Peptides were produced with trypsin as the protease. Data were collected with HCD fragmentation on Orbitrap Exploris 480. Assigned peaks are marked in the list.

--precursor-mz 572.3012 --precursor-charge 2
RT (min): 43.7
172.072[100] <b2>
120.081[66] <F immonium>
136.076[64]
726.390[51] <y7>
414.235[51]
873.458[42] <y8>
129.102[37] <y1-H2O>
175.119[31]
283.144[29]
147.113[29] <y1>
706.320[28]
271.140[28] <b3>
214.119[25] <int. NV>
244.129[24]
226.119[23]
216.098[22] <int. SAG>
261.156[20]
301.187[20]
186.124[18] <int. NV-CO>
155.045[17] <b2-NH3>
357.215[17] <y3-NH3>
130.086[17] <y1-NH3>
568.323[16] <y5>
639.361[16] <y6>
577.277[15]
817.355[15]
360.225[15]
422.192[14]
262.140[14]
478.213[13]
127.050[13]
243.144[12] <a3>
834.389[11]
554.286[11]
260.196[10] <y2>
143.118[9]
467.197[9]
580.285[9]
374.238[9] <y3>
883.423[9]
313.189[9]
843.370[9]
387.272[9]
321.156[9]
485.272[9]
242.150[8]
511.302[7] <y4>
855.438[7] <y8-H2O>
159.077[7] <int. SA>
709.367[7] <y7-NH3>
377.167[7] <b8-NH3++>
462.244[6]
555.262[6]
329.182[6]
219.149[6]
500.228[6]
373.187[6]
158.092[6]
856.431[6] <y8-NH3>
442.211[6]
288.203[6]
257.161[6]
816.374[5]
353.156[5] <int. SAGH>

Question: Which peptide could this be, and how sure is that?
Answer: GNVFSAGHNLK
Est. probability: 99%
Not ruled out: none found
Looks chimeric with: ADIHEDWTR (2+, m/z 571.77): 175.12 y1, 462.24 y3, 577.28 y4, 706.32 y5, 843.37 y6